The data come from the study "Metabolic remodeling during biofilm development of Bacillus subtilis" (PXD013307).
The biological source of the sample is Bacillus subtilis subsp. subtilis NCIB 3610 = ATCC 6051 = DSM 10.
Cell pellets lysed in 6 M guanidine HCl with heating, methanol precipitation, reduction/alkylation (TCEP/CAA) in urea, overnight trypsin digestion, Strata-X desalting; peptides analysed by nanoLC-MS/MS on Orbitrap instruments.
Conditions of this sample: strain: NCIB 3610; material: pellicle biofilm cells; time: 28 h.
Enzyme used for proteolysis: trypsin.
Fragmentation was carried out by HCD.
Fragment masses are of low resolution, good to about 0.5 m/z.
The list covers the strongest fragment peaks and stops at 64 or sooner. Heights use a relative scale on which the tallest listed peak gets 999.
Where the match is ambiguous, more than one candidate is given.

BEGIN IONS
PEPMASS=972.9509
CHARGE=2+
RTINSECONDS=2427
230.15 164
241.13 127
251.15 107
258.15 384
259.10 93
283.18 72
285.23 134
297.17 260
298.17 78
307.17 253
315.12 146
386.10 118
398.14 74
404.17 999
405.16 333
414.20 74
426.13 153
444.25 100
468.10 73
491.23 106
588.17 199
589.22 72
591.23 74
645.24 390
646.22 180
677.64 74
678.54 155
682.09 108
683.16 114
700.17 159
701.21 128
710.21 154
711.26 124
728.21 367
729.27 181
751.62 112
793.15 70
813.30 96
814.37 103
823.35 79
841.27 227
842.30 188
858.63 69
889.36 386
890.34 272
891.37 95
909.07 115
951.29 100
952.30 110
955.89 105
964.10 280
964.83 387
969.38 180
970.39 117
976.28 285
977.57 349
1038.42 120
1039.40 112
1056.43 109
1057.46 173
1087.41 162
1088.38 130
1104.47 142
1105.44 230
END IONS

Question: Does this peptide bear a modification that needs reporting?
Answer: Yes, record carbamidomethylation on C16.

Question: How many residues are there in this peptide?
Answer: Number of residues: 17.

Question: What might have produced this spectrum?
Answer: EGQEFHLQSPFGPSPC(+57.02)K [0.99]

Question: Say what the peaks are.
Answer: y2 (307.17), b3 (315.12), y3-H2O (386.10), y3 (404.17), y3 isotope (405.16), b4-H2O (426.13), b4 (444.25), y4 (491.23), y5 (588.17), y5 isotope (589.22), b5 (591.23), y6 (645.24), y6 isotope (646.22), y12^2+ (677.64), a6 (700.17), b6-H2O (710.21), b6 (728.21), b6 isotope (729.27), a7 (813.30), b7-H2O (823.35), b7 (841.27), y8 (889.36), y8 isotope (890.34), b8-H2O (951.29), b8-NH3 (952.30), precursor-H2O^2+ (964.10), precursor-NH3^2+ (964.83), b8 (969.38), b8 isotope (970.39), y9 (976.28), b9-H2O (1038.42), b9 (1056.43), y10-NH3 (1087.41), y10-NH3 isotope (1088.38), y10 (1104.47)